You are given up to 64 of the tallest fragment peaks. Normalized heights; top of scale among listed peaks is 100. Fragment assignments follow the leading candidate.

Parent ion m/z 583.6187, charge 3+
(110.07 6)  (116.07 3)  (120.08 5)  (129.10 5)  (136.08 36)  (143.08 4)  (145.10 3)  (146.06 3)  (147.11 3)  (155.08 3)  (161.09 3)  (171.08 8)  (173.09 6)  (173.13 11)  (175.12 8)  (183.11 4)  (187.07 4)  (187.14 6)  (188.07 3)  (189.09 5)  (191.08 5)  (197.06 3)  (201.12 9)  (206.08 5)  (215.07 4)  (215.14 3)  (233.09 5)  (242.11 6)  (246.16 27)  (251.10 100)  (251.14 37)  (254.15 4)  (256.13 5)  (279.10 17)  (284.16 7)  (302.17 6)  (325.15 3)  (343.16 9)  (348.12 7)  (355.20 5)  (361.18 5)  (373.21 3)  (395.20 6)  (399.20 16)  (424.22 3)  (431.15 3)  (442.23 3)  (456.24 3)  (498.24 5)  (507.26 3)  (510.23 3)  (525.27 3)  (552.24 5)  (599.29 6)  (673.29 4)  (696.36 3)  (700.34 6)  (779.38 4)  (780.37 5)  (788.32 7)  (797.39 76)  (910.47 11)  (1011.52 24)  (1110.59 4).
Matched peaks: 110.07 [immonium H]; 136.08 [immonium Y]; 145.10 [int. TA-CO]; 155.08 [int. TA-H2O]; 161.09 [int. ST-CO]; 171.08 [int. ST-H2O]; 173.09 [int. TA]; 173.13 [int. TV-CO]; 175.12 [y1]; 183.11 [int. TV-H2O]; 187.07 [int. DA]; 187.14 [int. TL-CO]; 189.09 [int. ST]; 201.12 [int. TV]; 215.14 [int. TL]; 246.16 [y2]; 251.10 [a2]; 279.10 [b2]; 284.16 [int. TVT-H2O]; 302.17 [int. TVT]; 348.12 [b3-H2O]; 373.21 [int. TATV]; 399.20 [y7^2]; 498.24 [y4]; 552.24 [int. PTTHD]; 599.29 [y5]; 700.34 [y6]; 779.38 [y7-H2O]; 797.39 [y7]; 910.47 [y8]; 1011.52 [y9]; 1110.59 [y10]
Putative peptide: DYSTATVTLPTTHDAR
Confidence: 99%
Modified residues: none; Error: -2.0 ppm; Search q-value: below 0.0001; Protein: GH03795p (Dmel\CG18178, Q9VT38); Species: Drosophila melanogaster; Residues the ladder does not order: D1-Y2, S3-T6, H13-D14

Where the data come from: The sample derives from Drosophila melanogaster. Proteins were proteolysed with trypsin. Acquired on Q Exactive with HCD.